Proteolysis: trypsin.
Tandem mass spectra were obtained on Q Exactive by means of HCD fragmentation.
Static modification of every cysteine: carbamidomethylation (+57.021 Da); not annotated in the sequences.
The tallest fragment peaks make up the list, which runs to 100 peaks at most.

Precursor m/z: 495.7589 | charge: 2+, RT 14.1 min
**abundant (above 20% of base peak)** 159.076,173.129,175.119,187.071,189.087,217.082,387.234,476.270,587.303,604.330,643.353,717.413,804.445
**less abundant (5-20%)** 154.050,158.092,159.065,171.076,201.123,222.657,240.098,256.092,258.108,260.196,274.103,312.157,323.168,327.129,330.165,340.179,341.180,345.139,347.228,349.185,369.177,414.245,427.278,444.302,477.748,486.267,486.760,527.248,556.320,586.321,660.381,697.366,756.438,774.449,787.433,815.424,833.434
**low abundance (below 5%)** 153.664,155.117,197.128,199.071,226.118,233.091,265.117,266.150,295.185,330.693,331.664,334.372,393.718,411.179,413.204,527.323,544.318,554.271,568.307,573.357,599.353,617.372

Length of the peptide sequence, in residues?
9 residues long.

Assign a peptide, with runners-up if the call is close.
GESLQESIK, confident

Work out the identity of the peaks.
{"a2+": 159.076, "int SL-CO": 173.129, "b2+": 187.071, "int ES-CO": 189.087, "int ES-H2O": 199.071, "int SL": 201.123, "int ES": 217.082, "int QE-H2O": 240.098, "b3-H2O+": 256.092, "int QE": 258.108, "y2+": 260.196, "b3+": 274.103, "int ESL-H2O": 312.157, "int QES-H2O": 327.129, "int ESL": 330.165, "int QES": 345.139, "y3+": 347.228, "b4-H2O+": 369.177, "y7-H2O++": 393.718, "y4+": 476.270, "y5-H2O+": 586.321, "y5-NH3+": 587.303, "y5+": 604.330, "y6+": 717.413, "y7+": 804.445}

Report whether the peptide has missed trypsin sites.
None present.

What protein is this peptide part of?
Methyltransferase (LOC104213731, A0A1U7V5B8, Nicotiana sylvestris), residues 78 to 86; the same sequence is also encoded elsewhere (other genes: 3).

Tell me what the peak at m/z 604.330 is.
At m/z 604.330: y5+, corresponding to the last 5 residues (QESIK), charge 1+.

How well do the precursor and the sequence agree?
Compared with the calculated m/z (495.7587), the error amounts to +0.3 ppm.